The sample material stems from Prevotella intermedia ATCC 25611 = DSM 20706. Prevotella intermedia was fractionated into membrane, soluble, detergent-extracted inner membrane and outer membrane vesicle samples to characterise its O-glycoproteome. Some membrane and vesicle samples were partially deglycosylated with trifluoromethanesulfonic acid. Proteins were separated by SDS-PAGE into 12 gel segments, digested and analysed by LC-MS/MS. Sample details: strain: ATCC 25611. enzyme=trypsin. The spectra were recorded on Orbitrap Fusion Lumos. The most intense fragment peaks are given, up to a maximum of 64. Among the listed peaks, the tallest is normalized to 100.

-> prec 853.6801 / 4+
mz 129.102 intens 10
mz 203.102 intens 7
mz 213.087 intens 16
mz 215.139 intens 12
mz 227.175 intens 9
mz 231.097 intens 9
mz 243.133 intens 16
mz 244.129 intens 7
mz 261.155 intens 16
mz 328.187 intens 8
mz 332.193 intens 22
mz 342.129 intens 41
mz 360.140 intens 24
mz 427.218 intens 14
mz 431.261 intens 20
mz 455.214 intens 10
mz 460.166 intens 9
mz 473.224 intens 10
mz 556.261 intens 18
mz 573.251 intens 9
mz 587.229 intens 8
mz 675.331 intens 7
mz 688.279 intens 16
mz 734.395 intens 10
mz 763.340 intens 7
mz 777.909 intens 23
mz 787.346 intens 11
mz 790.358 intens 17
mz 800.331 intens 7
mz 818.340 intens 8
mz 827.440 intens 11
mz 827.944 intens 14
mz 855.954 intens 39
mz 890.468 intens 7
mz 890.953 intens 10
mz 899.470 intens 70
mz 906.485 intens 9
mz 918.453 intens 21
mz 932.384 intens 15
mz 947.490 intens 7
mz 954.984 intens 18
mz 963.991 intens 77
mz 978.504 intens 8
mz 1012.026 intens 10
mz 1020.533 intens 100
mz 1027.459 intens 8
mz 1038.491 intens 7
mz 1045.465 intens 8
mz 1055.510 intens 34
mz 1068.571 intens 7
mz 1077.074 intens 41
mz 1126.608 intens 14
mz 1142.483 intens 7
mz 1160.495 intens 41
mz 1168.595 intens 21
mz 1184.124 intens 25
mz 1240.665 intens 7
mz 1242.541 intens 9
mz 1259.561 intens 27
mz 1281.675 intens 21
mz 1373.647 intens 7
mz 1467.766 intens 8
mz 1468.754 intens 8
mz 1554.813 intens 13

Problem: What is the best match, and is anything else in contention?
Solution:
#1 ETEITDENLDVILESGVSSVLLHKDEDVANK (0.99)

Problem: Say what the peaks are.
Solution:
129.102 → y1-H2O
203.102 → a2
213.087 → b2-H2O
215.139 → internal-IT
227.175 → internal-IL
231.097 → b2
243.133 → internal-EI
244.129 → y2-NH3
261.155 → y2
328.187 → internal-LDV
332.193 → y3
342.129 → b3-H2O
360.140 → b3
431.261 → y4
455.214 → b4-H2O
460.166 → internal-TDEN
473.224 → b4
556.261 → b5-H2O
675.331 → y6
734.395 → y13^2+
777.909 → y14^2+
790.358 → y7
800.331 → b7-H2O
818.340 → b7
827.440 → y15^2+
827.944 → y15^2+ isotope
855.954 → y16^2+
890.468 → y17-H2O^2+
890.953 → y17-NH3^2+
899.470 → y17^2+
918.453 → y8
932.384 → b8
954.984 → y18-H2O^2+
963.991 → y18^2+
1012.026 → y19-NH3^2+
1020.533 → y19^2+
1027.459 → b9-H2O
1038.491 → y9-NH3
1045.465 → b9
1055.510 → y9
1068.571 → y20-NH3^2+
1077.074 → y20^2+
1126.608 → y21^2+
1142.483 → b10-H2O
1160.495 → b10
1168.595 → y10
1184.124 → y22^2+
1240.665 → y23^2+
1242.541 → b11-NH3
1259.561 → b11
1281.675 → y11
1467.766 → y13
1554.813 → y14

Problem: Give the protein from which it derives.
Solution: DNA-directed RNA polymerase (rpoB, K4LMZ7), residues 262 to 292.

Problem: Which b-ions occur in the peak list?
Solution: b2, b3, b4, b7, b8, b9, b10 and b11.

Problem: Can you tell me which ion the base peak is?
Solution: The peak at m/z 1020.533 belongs to y19^2+, i.e. the last 19 residues (LESGVSSVLLHKDEDVANK), charge 2+.